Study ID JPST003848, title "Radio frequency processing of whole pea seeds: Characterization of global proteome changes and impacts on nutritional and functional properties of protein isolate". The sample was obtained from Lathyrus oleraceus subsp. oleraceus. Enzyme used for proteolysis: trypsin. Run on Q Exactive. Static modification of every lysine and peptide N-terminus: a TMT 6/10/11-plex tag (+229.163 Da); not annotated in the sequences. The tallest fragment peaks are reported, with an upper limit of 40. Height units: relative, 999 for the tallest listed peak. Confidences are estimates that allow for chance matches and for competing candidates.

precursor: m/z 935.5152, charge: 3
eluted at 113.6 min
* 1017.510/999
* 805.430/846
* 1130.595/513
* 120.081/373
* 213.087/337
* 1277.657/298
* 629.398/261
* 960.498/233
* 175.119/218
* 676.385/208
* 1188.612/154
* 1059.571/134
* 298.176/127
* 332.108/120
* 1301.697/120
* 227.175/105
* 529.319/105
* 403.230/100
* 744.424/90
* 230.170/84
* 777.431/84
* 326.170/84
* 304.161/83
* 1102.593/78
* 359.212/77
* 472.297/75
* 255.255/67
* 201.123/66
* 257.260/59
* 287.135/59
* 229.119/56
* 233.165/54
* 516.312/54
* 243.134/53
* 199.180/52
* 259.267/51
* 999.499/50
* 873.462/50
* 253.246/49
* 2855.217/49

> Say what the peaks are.
120.081 is imm F, 175.119 is y1, 199.180 is int IL-28, 201.123 is int DI-28, 213.087 is int PD, 227.175 is int IL, 229.119 is int DI, 230.170 is intact tag, 243.134 is int LE, 287.135 is y2-17, 304.161 is y2, 326.170 is int PDI, 332.108 is int SED, 359.212 is b1, 403.230 is y3, 472.297 is b2, 516.312 is y4, 529.319 is b3, 629.398 is y5, 676.385 is b4, 744.424 is y6, 777.431 is a5, 805.430 is b5, 873.462 is y7, 960.498 is y8, 999.499 is b7-18, 1017.510 is b7, 1059.571 is y9, 1102.593 is a8, 1130.595 is b8, 1188.612 is y10, 1277.657 is b9, 1301.697 is y11

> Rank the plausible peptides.
ELGFEPDIFILLEVSEDILVER - very high